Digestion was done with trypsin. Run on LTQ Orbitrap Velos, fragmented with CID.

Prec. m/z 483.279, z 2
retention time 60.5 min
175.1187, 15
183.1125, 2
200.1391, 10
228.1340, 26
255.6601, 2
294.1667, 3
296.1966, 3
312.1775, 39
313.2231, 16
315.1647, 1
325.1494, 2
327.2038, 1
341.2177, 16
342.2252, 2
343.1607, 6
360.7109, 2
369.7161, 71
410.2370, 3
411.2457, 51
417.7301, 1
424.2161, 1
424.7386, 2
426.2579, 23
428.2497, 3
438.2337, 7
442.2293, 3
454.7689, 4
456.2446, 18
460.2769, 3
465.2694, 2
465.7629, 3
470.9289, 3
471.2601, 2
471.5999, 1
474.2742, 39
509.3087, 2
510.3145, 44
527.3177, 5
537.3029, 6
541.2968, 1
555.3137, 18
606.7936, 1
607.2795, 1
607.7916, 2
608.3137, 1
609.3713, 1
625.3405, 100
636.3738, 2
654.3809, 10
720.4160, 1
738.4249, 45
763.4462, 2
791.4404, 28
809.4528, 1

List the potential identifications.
{"GGILDVVHR": "high, 99%"}

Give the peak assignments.
y1 at 175.1187, a3 at 200.1391, b3 at 228.1340, y4^2 at 255.6601, y2-18 at 294.1667, y2 at 312.1775, a4 at 313.2231, b4 at 341.2177, y6-18^2 at 360.7109, y6^2 at 369.7161, y3 at 411.2457, y7^2 at 426.2579, a5 at 428.2497, b5-18 at 438.2337, y8^2 at 454.7689, b5 at 456.2446, precursor-18^2 at 474.2742, y4 at 510.3145, a6 at 527.3177, b6-18 at 537.3029, b6 at 555.3137, y5-17 at 608.3137, y5 at 625.3405, b7-18 at 636.3738, b7 at 654.3809, y6-18 at 720.4160, y6 at 738.4249, a8 at 763.4462, b8 at 791.4404

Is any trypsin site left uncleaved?
No site was missed.

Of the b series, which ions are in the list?
b3, b4, b5, b6, b7 and b8.

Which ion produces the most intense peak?
m/z 625.3405 is identified as y5, representing the last 5 residues (DVVHR), charge 1+.

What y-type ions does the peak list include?
y1, y2, y3, y4, y5, y6, y7 and y8.